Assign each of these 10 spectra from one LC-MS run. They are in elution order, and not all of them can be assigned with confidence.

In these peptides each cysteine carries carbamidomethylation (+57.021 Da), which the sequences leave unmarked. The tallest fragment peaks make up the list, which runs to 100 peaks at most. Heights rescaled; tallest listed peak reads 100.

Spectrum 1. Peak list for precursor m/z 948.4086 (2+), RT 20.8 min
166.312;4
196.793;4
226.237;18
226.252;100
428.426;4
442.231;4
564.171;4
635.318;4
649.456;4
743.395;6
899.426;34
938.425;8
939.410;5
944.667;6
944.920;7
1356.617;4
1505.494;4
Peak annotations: no ion series assigned
Shortlist: unknown

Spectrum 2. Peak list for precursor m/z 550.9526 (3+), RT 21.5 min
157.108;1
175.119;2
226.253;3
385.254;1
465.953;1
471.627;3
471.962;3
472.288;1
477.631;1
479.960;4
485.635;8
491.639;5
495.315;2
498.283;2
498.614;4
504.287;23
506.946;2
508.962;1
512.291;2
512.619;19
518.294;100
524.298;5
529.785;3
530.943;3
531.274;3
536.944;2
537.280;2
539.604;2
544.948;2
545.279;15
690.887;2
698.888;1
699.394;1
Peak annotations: no ion series assigned
Shortlist: none found

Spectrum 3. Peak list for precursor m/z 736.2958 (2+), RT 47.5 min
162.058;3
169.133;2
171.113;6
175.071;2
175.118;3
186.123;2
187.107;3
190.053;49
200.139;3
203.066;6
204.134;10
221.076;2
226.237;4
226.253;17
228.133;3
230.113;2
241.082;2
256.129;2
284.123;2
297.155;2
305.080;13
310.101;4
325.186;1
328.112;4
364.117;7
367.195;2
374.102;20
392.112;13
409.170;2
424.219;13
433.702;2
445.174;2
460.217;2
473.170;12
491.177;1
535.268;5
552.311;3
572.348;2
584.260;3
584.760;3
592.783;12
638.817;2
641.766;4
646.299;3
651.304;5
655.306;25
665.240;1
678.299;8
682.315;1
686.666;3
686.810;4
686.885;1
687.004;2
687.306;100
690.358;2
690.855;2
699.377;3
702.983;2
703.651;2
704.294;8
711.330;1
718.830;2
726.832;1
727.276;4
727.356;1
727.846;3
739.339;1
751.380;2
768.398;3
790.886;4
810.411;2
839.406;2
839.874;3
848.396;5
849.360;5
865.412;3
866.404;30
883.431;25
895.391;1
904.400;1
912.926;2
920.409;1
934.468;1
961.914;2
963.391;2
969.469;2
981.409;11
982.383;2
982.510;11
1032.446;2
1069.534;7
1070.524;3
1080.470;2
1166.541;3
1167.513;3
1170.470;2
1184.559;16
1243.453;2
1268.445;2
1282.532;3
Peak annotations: no ion series assigned
Shortlist: no peptide assigned

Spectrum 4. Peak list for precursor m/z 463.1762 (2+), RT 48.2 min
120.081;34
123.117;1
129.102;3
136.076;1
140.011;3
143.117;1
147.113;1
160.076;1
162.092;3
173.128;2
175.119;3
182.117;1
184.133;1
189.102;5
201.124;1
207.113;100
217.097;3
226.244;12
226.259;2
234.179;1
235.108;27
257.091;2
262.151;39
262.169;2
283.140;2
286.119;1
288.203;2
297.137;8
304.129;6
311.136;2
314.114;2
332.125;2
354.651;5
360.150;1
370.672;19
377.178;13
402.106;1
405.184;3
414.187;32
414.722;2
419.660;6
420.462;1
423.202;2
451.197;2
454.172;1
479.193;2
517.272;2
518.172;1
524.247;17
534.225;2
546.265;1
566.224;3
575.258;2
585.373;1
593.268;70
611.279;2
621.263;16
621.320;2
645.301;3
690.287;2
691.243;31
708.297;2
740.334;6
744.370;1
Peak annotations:
a2 207.113
y5-H3PO4 593.268
y2 262.151
imm F 120.081
precursor-H3PO4++ 414.187
y5 691.243
b2 235.108
y6-H3PO4++ 370.672
y4 524.247
y3 377.178
y5-H3PO4++ 297.137
b3-H3PO4 304.129
y6-H3PO4 740.334
y6++ 419.660
b5-H3PO4 566.224
y1 175.119
b2-H2O 217.097
b4-H3PO4 451.197
precursor-H2O++ 454.172
b3 402.106
y3-NH3 360.150
Shortlist:
1. SFS[Phospho]FDSR [98%]
Modifications: phosphorylation on S3
Precursor error: -0.0 ppm

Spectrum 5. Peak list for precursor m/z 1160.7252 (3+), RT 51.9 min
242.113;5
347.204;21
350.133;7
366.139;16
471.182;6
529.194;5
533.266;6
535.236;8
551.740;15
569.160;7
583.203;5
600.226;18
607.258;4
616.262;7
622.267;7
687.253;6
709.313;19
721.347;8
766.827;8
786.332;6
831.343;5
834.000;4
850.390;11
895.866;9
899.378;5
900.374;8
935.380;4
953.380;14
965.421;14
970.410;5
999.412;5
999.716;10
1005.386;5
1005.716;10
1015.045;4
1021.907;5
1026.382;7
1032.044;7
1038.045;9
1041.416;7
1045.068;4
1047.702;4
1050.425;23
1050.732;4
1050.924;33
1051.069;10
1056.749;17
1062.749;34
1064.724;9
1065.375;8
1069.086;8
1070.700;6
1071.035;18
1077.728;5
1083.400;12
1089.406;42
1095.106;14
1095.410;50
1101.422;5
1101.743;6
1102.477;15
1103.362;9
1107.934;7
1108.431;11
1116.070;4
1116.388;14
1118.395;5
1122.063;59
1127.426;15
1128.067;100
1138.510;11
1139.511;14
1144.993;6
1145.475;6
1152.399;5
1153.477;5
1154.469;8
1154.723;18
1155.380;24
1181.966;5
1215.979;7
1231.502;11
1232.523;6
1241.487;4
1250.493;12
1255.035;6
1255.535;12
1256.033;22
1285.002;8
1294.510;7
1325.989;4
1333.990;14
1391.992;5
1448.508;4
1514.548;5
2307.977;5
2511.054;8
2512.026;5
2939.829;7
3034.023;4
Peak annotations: no ion series assigned
Shortlist: no reliable match

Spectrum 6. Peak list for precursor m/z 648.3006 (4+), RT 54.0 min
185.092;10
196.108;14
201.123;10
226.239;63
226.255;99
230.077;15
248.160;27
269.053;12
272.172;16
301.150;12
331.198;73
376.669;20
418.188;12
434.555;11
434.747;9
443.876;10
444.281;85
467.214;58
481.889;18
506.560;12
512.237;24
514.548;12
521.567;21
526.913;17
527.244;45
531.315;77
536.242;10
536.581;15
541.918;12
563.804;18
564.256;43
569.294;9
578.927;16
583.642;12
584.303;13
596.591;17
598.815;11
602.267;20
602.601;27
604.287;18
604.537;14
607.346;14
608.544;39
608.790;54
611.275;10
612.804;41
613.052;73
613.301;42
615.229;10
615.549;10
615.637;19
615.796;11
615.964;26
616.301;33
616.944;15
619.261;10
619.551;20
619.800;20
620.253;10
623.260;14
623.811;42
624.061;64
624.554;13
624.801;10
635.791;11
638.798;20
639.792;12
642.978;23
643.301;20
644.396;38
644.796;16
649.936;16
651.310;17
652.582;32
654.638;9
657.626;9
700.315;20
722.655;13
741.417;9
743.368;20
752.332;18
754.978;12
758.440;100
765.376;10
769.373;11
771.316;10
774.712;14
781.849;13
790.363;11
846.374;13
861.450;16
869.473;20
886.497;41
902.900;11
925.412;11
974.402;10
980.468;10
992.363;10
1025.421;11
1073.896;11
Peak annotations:
y7 758.440
y4 444.281
y5 531.315
precursor-H3PO4++++ isotope 624.061
precursor-H3PO4++++ 623.811
y8 886.497
y6 644.396
y2 248.160
y8-NH3 869.473
y20+++ 774.712
b13+++ 514.548
b2 269.053
b13++ 771.316
y7-NH3 741.417
y8-H2O++ 434.747
Shortlist:
1. TS[Phospho]PPKS[Phospho]PAHLHNNYQNLSPVTK [70%]
2. T[Phospho]SPPKS[Phospho]PAHLHNNYQNLSPVTK [10%]
3. something unlisted [20%]
Localization is not certain.

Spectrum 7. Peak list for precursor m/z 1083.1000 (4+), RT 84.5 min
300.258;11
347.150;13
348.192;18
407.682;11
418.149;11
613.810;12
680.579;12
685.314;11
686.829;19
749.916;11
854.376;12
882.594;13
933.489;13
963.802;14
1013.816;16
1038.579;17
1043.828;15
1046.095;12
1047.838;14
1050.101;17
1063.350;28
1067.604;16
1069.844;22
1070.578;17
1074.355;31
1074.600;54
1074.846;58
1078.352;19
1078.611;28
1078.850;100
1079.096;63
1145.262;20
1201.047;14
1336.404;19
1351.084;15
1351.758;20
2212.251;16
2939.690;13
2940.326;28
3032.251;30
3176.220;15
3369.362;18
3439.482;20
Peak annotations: no ion series assigned
Shortlist: unknown

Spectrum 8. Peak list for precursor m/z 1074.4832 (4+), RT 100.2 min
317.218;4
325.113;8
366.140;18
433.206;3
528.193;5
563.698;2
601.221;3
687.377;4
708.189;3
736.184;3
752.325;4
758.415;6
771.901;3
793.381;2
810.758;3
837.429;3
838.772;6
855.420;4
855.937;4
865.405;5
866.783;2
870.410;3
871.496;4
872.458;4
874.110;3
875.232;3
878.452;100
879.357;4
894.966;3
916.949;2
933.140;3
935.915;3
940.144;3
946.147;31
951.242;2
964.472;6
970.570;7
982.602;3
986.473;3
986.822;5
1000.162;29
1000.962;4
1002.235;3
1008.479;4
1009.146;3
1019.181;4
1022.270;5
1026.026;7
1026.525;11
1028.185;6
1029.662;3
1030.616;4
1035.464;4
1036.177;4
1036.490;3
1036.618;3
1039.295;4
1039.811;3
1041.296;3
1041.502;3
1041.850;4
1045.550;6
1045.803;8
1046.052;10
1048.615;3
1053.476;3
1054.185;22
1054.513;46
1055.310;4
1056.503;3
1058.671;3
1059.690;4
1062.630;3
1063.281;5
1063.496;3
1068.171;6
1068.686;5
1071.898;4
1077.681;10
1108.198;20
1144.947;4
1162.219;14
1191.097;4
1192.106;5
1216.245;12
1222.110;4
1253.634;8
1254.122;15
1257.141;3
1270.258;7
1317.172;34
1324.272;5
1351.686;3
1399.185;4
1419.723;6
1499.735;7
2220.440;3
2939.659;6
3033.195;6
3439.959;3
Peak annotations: no ion series assigned
Shortlist: no confident match

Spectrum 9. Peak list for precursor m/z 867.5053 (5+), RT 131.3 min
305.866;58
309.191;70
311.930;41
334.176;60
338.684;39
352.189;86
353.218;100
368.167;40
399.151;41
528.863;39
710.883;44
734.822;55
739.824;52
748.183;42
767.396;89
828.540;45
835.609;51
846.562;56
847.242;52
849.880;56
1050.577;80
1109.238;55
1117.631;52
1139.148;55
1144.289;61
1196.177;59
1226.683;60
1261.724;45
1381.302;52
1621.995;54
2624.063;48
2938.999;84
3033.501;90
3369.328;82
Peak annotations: no ion series assigned
Shortlist: not identified

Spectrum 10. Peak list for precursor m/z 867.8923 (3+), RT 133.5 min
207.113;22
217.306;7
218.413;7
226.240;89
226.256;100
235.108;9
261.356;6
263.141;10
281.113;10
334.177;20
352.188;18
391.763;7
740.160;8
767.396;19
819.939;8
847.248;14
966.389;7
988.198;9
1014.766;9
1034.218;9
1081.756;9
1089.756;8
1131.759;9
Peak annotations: no ion series assigned
Shortlist: unknown

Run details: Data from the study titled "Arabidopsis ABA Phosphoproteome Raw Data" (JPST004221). This sample is of Arabidopsis thaliana origin. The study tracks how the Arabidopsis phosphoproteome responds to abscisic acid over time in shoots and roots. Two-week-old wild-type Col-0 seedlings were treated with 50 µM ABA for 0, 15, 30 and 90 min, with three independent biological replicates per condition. Experimental condition: strain: Col-0; genotype: wild type; material: root; treatment: abscisic acid (ABA); dose: 50 µM; time: 0 min; extract: phosphopeptide enrichment (HAMMOC). Enzyme used for proteolysis: trypsin. The spectra come from Q Exactive, and fragmentation was by HCD.